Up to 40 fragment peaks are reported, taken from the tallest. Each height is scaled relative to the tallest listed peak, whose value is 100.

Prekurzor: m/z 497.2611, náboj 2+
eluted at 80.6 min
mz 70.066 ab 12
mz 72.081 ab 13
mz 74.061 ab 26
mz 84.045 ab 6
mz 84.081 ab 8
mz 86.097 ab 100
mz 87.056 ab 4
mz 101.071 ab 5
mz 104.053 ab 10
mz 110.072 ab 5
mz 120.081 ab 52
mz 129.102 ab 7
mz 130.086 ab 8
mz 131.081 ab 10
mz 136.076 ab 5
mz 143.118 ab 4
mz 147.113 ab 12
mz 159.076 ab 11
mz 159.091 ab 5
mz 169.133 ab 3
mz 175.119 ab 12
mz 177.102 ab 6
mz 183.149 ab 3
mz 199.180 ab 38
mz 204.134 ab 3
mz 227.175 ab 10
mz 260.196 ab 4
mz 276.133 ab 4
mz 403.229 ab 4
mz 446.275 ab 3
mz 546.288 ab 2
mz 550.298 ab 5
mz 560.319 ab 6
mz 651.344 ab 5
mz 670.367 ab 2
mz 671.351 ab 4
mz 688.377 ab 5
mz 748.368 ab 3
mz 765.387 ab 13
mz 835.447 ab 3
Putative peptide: TGFQNWLK
Estimated confidence: very strong
Other candidates: n/a
Mods: none; Bond coverage: 6 of 7; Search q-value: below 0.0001; Taxon: Dicentrarchus labrax
Labelled peaks:
y1: 147.113
y2: 260.196
y3: 446.275
y4: 560.319
y5: 688.377
y6: 835.447
b2: 159.076
y1-H2O: 129.102
y1-NH3: 130.086
y5-NH3: 671.351
a1: 74.061
a2: 131.081
FQ internal: 276.133
immonium Q-NH3: 84.045
immonium K-NH3: 84.081
immonium L/I: 86.097
immonium N: 87.056
immonium Q: 101.071
immonium F: 120.081
immonium W: 159.091

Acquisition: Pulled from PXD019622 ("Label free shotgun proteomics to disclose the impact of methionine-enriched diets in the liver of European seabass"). Material from Dicentrarchus labrax was analysed. The sample: material: liver; time: 85 days of feeding. Digestion of the proteins employed trypsin. Instrument for these spectra: Q Exactive.